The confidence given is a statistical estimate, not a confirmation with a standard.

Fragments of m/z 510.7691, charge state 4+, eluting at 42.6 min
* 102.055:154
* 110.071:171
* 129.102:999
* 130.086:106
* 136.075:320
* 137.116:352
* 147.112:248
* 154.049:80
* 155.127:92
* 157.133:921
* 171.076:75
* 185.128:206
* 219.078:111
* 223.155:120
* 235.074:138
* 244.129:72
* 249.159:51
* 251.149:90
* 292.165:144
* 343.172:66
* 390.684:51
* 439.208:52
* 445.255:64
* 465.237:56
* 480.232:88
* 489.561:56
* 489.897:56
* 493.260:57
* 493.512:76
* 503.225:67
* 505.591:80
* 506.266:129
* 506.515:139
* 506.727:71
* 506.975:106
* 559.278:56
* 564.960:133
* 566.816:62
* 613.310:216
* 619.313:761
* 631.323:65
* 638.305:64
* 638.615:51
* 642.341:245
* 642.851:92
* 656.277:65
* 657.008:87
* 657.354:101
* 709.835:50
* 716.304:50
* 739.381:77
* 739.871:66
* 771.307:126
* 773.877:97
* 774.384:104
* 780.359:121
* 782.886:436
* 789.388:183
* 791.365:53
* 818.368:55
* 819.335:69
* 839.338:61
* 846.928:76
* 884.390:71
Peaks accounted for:
| m/z | ion |
|---|---|
| 147.112 | y1 +K |
| 445.255 | y7++ |
| 566.816 | y9++ +DK |
| 631.323 | y10++ +E |
| 739.381 | y12++ +SE |
| 493.260 | y12+++ |
| 782.886 | y13++ +S |
| 846.928 | y14++ +K |
| 564.960 | y14+++ |
| 619.313 | y15+++ +Y |
| 657.008 | y16+++ +I |
| 185.128 | b2 +AI |
| 129.102 | y1-H2O |
| 130.086 | y1-NH3 |
| 773.877 | y13-H2O++ |
| 774.384 | y13-NH3++ |
| 503.225 | b9-H2O++ |
| 157.133 | a2 |
| 506.266 | parent-H2O++++ |
| 506.515 | parent-NH3++++ |
| 244.129 | internal-DK |
| 292.165 | internal-YK |
| 102.055 | imm E |
| 136.075 | imm Y |
Top candidate: AIYKSSEEDKKEEEVKK (almost certain, 99%)
Modifications: none
Elemental formula: C88H146N22O33
Theoretical neutral mass: 2039.0423 Da
Share of listed intensity explained: 59%
Bonds covered: 9 of 16
Taxon: Homo sapiens

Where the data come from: Source species: Homo sapiens. Conditions of this sample: material: prostate tissue (FFPE radical prostatectomy); extract: whole cell protein extract, SAX fractionated; method: Super-SILAC spike-in reference, Q Exactive. Proteolysis: trypsin. Fragmentation: HCD.